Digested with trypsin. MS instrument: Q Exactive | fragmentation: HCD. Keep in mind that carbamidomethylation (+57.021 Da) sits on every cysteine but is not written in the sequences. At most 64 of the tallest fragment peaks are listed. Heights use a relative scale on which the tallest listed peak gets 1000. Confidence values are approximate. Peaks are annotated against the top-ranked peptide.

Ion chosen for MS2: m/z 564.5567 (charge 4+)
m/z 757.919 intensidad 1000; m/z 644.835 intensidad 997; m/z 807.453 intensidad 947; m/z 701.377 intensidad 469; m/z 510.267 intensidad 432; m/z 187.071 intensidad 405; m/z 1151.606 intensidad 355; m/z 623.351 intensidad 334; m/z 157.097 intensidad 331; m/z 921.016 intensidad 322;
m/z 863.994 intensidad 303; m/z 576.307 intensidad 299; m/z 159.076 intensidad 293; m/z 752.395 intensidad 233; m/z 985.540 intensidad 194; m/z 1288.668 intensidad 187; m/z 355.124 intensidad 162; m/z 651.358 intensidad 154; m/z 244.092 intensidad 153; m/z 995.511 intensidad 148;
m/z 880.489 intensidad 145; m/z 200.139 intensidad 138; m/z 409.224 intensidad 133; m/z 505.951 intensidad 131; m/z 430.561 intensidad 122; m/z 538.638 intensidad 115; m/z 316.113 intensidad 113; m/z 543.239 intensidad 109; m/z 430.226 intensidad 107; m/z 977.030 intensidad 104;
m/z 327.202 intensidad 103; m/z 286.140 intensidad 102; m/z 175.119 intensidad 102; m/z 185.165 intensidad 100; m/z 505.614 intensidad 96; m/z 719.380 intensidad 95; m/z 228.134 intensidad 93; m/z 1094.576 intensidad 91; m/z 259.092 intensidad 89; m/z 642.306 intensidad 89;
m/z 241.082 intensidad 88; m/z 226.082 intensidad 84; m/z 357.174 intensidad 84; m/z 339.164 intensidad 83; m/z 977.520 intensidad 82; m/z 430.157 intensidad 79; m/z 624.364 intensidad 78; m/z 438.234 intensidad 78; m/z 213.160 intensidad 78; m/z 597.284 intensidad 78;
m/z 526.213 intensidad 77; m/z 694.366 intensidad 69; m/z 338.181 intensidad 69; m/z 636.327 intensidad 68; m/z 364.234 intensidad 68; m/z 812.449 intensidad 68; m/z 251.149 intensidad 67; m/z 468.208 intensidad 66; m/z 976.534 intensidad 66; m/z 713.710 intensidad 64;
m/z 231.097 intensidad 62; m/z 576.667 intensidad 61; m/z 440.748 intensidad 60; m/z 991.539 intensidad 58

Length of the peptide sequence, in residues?
A total of 20 residues.

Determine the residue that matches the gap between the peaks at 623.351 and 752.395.
Gap of 129.044 observed, consistent with residue mass 129.043 for glutamate (E).

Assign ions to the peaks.
175.119,y1
338.181,y2
510.267,y4
623.351,y5
752.395,y6
880.489,y7
440.748,y7²⁺
995.511,y8
1094.576,y9
1151.606,y10
576.307,y10²⁺
1288.668,y11
644.835,y11²⁺
430.226,y11³⁺
701.377,y12²⁺
757.919,y13²⁺
505.614,y13³⁺
807.453,y14²⁺
538.638,y14³⁺
863.994,y15²⁺
921.016,y16²⁺
985.540,y17²⁺
719.380,y19³⁺
157.097,b2
286.140,b3
642.306,b6
694.366,b19³⁺
636.327,y11-NH3²⁺
976.534,y17-H2O²⁺
977.030,y17-NH3²⁺
159.076,internal GE-CO
185.165,internal LV-CO
187.071,internal GE
200.139,internal NL-CO
213.160,internal LV
226.082,internal EN-H2O
228.134,internal NL
231.097,internal EE-CO
241.082,internal EE-H2O
244.092,internal EN
251.149,internal IH
259.092,internal EE
316.113,internal GEE
327.202,internal NLV
339.164,internal ENL-H2O
357.174,internal ENL
364.234,internal LIH
430.157,internal GEEN
430.561,y11³⁺ isotope
505.951,y13³⁺ isotope

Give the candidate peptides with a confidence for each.
VGEENLVLIHGVDKELTAYR (confidence 0.99)

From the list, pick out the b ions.
b2, b3, b6 and b19.

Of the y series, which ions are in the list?
y1, y2, y4, y5, y6, y7, y8, y9, y10, y11, y12, y13, y14, y15, y16, y17 and y19.

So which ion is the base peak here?
The peak at m/z 757.919 is y13²⁺: the last 13 residues (LIHGVDKELTAYR), charge 2+.